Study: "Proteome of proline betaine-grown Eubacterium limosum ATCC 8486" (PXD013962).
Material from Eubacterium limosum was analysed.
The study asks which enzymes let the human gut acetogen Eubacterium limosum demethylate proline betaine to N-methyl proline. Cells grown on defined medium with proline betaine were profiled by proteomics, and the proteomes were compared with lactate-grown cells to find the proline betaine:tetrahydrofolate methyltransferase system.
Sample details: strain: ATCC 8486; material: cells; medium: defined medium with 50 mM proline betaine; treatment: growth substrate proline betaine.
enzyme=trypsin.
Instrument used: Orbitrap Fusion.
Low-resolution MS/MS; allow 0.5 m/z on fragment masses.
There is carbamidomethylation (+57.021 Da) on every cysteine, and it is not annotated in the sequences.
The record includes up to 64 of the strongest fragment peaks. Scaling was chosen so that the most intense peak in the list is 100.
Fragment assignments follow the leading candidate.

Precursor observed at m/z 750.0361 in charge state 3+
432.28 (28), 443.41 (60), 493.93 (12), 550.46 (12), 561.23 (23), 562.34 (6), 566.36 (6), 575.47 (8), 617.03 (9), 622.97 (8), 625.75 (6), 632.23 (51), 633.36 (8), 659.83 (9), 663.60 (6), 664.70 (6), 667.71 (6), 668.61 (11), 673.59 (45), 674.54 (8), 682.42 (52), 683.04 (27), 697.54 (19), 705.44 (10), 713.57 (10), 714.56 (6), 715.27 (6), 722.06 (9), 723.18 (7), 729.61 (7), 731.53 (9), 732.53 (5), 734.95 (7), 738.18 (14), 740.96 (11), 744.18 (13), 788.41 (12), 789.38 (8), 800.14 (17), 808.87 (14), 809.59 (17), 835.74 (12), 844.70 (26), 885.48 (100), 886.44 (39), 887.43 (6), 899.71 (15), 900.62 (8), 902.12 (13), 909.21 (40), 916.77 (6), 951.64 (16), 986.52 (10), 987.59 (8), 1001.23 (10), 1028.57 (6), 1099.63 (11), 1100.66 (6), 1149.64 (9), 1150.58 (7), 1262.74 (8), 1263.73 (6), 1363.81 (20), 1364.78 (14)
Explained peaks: y3 +PCR 432.28; y4 +E 561.23; y5 +A 632.23; y7 +GV 788.41; y8 +P 885.48; y8++ 443.41; y9 +T 986.52; y9++ 493.93; y10 +Y 1149.64; y10++ 575.47; b6 715.27; b9 +LSI 1028.57; b10 +A 1099.63; b10++ 550.46; b11 +Y 1262.74; b12 +T 1363.81; b12++ 682.42; b15++ +PGV 808.87; b16++ +A 844.70; b17++ +E 909.21; y10-H2O++ 566.36; b11-H2O++ 622.97; b12-H2O++ 673.59; b13-H2O++ 722.06; b15-H2O++ 800.14; parent-H2O+++ 744.18; y4 iso1 562.34; y5 iso1 633.36; y8 iso1 886.44; y9 iso1 987.59; b10 iso1 1100.66; y10 iso1 1150.58; b11 iso1 1263.73; b12 iso1 1364.78
What it could be:
* LENKDDLSIAYTPGVAEPCR | 99%
Modified residues: only the fixed ones
Molecular formula: C96H154N26O34S
Precursor mass error: +1.0 ppm
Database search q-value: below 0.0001
Residues the ladder does not order: L1-D6, L7-I9, G14-V15, P18-R20